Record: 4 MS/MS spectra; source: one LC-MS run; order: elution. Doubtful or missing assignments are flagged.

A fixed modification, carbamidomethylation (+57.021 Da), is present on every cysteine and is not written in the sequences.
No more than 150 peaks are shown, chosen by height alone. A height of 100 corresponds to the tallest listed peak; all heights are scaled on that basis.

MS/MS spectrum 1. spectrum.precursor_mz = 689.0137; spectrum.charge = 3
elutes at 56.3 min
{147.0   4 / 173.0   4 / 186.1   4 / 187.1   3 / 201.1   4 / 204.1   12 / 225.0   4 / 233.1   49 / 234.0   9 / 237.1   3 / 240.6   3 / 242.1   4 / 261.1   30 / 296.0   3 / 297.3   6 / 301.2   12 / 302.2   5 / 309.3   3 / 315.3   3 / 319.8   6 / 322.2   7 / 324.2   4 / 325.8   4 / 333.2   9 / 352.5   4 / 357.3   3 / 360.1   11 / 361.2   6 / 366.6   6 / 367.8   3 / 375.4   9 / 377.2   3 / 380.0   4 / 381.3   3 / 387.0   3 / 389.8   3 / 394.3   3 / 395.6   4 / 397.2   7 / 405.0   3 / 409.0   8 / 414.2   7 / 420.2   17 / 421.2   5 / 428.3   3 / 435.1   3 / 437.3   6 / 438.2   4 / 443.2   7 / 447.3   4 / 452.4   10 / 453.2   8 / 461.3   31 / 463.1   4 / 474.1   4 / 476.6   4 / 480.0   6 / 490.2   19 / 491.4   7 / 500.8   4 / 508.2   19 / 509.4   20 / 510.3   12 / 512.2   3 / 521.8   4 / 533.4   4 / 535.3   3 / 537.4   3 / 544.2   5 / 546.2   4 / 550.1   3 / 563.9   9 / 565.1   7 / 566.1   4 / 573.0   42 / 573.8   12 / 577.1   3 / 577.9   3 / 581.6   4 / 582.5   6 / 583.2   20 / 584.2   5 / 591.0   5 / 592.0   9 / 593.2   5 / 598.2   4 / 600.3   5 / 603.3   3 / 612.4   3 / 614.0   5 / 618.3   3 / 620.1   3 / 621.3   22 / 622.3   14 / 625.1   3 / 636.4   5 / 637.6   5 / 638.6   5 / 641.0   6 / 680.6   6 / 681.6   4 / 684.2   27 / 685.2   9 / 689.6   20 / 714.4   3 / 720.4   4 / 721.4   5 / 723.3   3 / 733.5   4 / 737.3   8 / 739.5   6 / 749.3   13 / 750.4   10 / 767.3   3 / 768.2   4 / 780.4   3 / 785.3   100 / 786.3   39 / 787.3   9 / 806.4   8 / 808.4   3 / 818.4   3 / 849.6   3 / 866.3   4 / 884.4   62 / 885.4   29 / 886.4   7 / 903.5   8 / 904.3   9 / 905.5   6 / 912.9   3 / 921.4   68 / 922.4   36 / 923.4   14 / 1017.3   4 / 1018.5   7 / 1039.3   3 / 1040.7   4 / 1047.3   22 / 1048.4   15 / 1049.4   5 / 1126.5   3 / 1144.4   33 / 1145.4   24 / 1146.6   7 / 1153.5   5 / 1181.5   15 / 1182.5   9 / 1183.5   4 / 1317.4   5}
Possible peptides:
1) IAHSVLQGDPYVTTYSEGK - 99%
Elemental formula: C92H141N23O31
Mass error: +1.4 ppm
Bond coverage: 15 of 18
From protein: RNA-binding protein KhpB (khpB, D6GT10)
Taxon: Filifactor alocis
Residues whose order the peaks leave open: I1-H3, S4-V5
Annotation:
y1: 147.0
y2-H2O: 186.1
y2: 204.1
b3: 322.2
y3: 333.2
b7²⁺: 375.4
y4: 420.2
y4 iso1: 421.2
b9-H2O²⁺: 452.4
b9²⁺: 461.3
b5-H2O: 490.2
b5-H2O iso1: 491.4
b5: 508.2
y10-H2O²⁺: 563.9
y10²⁺: 573.0
y5: 583.2
y5 iso1: 584.2
b6-H2O: 603.3
b6: 621.3
y6: 684.2
y6 iso1: 685.2
b7: 749.3
y7: 785.3
y7 iso1: 786.3
b8: 806.4
y8-H2O: 866.3
y8: 884.4
y8 iso1: 885.4
b9-NH3: 904.3
b9-NH3 iso1: 905.5
b9: 921.4
b9 iso1: 922.4
b10: 1018.5
y9: 1047.3
y9 iso1: 1048.4
y10: 1144.4
y10 iso1: 1145.4
b11: 1181.5
b11 iso1: 1182.5

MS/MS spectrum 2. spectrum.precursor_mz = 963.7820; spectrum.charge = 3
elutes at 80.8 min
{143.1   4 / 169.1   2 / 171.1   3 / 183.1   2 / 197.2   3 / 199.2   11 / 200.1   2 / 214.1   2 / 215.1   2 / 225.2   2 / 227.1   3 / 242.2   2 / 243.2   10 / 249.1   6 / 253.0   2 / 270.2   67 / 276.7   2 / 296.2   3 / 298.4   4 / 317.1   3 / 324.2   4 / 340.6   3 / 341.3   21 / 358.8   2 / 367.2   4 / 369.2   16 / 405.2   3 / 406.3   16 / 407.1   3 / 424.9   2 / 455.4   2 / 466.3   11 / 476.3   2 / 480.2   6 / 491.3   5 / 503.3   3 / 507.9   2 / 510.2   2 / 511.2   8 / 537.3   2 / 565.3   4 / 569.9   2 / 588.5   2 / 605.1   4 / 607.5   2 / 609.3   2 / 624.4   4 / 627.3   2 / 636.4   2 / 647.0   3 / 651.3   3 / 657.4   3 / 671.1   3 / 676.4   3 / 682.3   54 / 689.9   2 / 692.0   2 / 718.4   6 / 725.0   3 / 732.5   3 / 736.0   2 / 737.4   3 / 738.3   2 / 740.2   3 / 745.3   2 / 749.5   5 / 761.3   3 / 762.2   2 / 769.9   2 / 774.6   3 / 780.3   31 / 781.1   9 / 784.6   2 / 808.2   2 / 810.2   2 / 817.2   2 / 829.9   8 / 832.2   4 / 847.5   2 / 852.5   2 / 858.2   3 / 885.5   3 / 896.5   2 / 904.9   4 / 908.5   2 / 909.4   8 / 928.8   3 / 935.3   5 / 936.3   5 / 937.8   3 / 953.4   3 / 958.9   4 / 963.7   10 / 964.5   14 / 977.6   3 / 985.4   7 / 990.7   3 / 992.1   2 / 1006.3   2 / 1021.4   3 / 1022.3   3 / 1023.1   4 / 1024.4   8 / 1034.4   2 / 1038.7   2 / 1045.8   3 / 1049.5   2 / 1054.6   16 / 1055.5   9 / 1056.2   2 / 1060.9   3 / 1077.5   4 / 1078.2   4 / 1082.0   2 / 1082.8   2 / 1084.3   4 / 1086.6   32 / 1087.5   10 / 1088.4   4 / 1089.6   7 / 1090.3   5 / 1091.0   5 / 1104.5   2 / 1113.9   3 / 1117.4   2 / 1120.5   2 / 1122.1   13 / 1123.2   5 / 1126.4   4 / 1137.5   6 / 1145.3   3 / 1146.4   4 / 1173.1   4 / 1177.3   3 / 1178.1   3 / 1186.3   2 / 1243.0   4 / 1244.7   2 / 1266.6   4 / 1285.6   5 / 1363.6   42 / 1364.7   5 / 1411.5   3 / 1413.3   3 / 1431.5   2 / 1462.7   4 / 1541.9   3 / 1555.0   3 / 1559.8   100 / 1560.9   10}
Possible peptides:
1) IEYIQAPGTM[+15.9949]EGGDVMM[+15.9949]VGNHFYIGK - 50%
2) IEYIQAPGTM[+15.9949]EGGDVM[+15.9949]MVGNHFYIGK - 25%
3) IEYIQAPGTMEGGDVM[+15.9949]M[+15.9949]VGNHFYIGK - 15%
Localization is not certain.
From protein: Amidinotransferase (HMPREF0389_01354, D6GTB6)
Taxon: Filifactor alocis
Annotation for the first candidate:
a2: 215.1
b2: 243.2
b3: 406.3
b3 iso1: 407.1
y4: 480.2
y5: 627.3
b13²⁺: 682.3
b6: 718.4
b15-H2O²⁺: 780.3
b20-H2O²⁺: 1054.6
y20²⁺: 1086.6
b10: 1120.5
y21²⁺: 1122.1
b13: 1363.6
b13 iso1: 1364.7
b15-H2O: 1559.8
b15-H2O iso1: 1560.9

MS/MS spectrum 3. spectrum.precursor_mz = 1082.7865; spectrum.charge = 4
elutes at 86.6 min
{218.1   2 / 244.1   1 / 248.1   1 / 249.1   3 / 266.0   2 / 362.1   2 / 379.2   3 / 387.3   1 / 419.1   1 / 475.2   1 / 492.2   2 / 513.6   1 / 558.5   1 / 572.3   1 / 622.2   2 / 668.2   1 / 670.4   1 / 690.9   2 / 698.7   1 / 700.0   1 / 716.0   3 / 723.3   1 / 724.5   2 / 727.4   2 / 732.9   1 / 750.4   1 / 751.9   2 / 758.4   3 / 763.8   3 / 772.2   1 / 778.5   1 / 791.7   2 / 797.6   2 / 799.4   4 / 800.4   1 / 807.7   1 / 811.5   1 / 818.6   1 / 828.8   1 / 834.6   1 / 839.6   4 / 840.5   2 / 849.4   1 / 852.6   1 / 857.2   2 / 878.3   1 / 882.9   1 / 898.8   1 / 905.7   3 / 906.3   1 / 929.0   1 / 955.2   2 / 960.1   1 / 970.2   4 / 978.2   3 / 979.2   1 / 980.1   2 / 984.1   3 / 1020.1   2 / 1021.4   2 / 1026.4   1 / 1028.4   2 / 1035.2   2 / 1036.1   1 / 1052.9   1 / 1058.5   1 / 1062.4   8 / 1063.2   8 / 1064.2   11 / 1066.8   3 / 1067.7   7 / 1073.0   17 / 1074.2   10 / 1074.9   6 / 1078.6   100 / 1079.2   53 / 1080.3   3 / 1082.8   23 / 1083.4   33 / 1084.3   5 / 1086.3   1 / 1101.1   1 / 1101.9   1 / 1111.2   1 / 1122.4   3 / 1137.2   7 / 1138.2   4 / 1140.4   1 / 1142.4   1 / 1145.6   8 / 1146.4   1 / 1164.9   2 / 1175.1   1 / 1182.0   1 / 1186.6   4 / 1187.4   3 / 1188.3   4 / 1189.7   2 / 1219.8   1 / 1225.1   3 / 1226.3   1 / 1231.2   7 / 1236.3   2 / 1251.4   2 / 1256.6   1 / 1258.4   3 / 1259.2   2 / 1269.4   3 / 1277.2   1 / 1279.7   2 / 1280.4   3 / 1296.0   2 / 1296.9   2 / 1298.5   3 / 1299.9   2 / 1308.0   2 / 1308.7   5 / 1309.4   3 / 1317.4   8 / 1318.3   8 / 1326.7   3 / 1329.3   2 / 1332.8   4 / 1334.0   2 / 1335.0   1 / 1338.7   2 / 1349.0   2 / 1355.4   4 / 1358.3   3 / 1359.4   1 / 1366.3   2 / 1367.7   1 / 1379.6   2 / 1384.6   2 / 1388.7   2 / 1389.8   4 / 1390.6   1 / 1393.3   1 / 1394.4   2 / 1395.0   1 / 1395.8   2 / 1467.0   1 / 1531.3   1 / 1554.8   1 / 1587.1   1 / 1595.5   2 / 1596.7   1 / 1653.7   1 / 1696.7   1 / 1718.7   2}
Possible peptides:
1) QHILM[+15.9949]QQMLQEFAVNEVKPLAADVDEEERFPEETVAK - 85%
2) QHILMQQM[+15.9949]LQEFAVNEVKPLAADVDEEERFPEETVAK - 10%
Localization is not certain.
Elemental formula: C189H299N49O63S2
Mass error: +0.7 ppm
Bond coverage: 6 of 36
From protein: Acyl-CoA dehydrogenase, C-terminal domain protein (HMPREF0389_00744, D6GPX1)
Taxon: Filifactor alocis
Residues whose order the peaks leave open: Q1-I3, L4-Q7, M8-L9, Q10-E16, V17-K18, P19-D23, V24-K37
Annotation for the first candidate:
b2-NH3: 249.1
b3-NH3: 362.1
b3: 379.2
y14²⁺: 839.6
y28³⁺ or y19-H2O²⁺: 1064.2
y19²⁺: 1073.0
precursor-H2O⁴⁺: 1078.6
y30³⁺: 1145.6
y21²⁺: 1186.6
b23-H2O²⁺ or y34³⁺: 1317.4
y28²⁺: 1595.5

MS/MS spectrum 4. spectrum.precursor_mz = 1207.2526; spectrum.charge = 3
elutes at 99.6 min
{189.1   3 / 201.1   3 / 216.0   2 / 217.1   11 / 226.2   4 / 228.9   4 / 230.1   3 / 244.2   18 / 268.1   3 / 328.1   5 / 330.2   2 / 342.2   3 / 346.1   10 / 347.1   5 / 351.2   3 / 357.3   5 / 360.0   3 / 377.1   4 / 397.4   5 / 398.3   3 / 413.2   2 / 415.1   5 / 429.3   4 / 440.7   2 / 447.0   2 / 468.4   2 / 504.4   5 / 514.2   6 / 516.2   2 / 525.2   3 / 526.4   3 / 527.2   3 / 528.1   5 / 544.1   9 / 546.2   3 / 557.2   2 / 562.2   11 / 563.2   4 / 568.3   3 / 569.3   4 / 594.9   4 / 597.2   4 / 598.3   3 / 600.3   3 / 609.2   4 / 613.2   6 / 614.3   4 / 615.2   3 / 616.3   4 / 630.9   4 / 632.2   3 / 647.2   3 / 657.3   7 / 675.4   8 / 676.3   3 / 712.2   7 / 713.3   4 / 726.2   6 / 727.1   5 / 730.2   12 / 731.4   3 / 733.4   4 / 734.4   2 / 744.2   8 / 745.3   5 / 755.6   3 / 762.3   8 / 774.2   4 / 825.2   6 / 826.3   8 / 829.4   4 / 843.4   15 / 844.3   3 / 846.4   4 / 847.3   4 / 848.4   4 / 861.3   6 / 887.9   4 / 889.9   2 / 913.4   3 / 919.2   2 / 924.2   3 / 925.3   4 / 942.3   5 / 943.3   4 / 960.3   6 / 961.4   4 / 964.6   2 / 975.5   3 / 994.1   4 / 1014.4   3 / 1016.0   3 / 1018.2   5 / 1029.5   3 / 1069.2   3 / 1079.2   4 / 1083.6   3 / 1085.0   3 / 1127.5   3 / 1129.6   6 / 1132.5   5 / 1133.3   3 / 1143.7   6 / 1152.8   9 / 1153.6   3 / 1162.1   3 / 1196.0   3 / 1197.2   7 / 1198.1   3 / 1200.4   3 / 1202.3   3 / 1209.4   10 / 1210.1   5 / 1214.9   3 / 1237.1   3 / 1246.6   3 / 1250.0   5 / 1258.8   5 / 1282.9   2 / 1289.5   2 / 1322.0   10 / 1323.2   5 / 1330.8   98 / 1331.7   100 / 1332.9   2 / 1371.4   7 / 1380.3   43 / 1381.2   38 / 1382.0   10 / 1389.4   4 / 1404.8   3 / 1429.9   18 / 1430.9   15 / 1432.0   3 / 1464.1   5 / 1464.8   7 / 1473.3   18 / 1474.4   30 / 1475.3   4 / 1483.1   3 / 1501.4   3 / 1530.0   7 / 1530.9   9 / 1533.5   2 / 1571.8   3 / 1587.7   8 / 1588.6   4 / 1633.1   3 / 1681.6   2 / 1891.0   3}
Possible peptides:
1) SEETDLSVVPAVEQTEASDVEDKADEITQFIPK - 99%
Elemental formula: C155H247N37O62
Mass error: +1.3 ppm
Bond coverage: 18 of 32
From protein: PRC-barrel domain-containing protein (HMPREF0389_00412, D6GS56)
Taxon: Filifactor alocis
Residues whose order the peaks leave open: S1-E2, P10-A11, Q14-E21, D22-D25, T28-Q29, P32-K33
Annotation:
a2: 189.1
b2: 217.1
y2-H2O: 226.2
y2: 244.2
b3-H2O: 328.1
b3: 346.1
y3: 357.3
y4: 504.4
b5-H2O: 544.1
b5: 562.2
b5 iso1: 563.2
b6-H2O: 657.3
b6: 675.4
b6 iso1: 676.3
y6: 733.4
b7: 762.3
y7-NH3: 829.4
b8-H2O: 843.4
b8-H2O iso1: 844.3
y7: 846.4
b8: 861.3
y8: 975.5
y20²⁺: 1132.5
y21²⁺: 1197.2
y22²⁺: 1246.6
y24-NH3²⁺ or y24-H2O²⁺: 1322.0
y24²⁺: 1330.8
y25²⁺: 1380.3
y12: 1404.8
y26²⁺: 1429.9
y27²⁺: 1473.3
y29²⁺: 1587.7

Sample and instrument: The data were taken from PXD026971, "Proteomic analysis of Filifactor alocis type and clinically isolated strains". The sample was prepared from Filifactor alocis. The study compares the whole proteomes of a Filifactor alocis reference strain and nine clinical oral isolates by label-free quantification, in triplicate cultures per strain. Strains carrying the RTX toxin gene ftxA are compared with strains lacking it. Sample conditions: material: cells; medium: fastidious anaerobe agar; time: 3 days; extract: tryptic digest (PreOmics iST). enzyme=trypsin. Acquired on Orbitrap Fusion with HCD. Fragment tolerance: 0.5 m/z.